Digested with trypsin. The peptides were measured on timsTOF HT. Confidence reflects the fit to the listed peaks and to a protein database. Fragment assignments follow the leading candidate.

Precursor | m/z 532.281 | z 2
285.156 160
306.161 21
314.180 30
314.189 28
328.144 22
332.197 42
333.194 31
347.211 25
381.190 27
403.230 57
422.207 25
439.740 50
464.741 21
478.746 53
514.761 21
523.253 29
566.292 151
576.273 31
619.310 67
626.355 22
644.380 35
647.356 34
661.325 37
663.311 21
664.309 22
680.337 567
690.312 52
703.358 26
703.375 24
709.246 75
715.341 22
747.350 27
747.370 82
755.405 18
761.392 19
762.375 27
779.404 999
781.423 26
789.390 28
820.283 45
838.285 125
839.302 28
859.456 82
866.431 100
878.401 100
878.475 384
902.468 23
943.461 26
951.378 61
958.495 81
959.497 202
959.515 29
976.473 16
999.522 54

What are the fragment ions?
y3 = 332.197 | y4 = 403.230 | y5 = 566.292 | y6 = 680.337 | y7 = 779.404 | y8 = 878.475 | y8(2+) = 439.740 | b3 = 285.156 | b6 = 661.325 | y3-H2O = 314.180 | y6-NH3 = 663.311 | y7-NH3 = 762.375 | b7-NH3 = 715.341

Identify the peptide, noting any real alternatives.
NAVVNYAQGK
How sure: near certain
Alternative assignments: -